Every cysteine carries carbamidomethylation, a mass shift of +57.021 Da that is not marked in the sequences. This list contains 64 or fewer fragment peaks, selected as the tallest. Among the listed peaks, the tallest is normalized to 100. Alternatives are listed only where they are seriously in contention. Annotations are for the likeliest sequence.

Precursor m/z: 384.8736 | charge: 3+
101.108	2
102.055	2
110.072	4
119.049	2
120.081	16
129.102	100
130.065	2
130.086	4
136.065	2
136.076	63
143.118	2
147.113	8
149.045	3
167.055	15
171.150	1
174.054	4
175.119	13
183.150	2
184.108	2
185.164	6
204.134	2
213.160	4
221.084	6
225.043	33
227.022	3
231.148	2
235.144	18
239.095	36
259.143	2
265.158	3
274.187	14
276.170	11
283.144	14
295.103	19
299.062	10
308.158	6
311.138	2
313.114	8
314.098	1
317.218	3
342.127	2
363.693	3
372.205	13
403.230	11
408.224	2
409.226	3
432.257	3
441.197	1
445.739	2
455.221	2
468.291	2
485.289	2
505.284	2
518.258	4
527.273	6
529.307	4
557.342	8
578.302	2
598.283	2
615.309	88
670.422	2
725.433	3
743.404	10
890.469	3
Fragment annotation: 175.119 y1; 274.187 y2; 403.230 y3; 518.258 y4; 615.309 y5; 308.158 y5^2+; 743.404 y6; 372.205 y6^2+; 890.469 y7; 445.739 y7^2+; 527.273 y8^2+; 598.283 y5-NH3; 363.693 y6-NH3^2+; 235.144 a2; 276.170 int FK; 283.144 int YF-CO; 311.138 int YF; 342.127 int PDE; 441.197 int PDEV; 101.108 imm. K; 102.055 imm. E; 120.081 imm. F; 136.076 imm. Y
Assignment: VYFKPDEVR, 99%
Mods: none
Chemical formula: C54H81N13O15
Theoretical neutral mass: 1151.5975 Da
Share of listed intensity explained: 49%
Bonds covered: 8 of 8
Protein: ATP-dependent 6-phosphofructokinase (PFK, A0A176W1R0)
Protein positions: 176-184
Organism: Marchantia polymorpha
Observed mass: 1151.599 Da
Order not shown by the fragments: none

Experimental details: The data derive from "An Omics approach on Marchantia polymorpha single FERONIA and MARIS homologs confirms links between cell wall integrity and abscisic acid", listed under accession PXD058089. Source organism: Marchantia polymorpha. Sample conditions: run type: fraction series; material: thallus with rhizoids; pooled conditions: Tak-1, Tak-2, Mpfer-1, Mpmri-1; extract: strong cation exchange fractionation; fraction: SCX fraction 8. Cleavage enzyme: trypsin. The fragmentation method was HCD, and the measurements were made on Q Exactive Plus.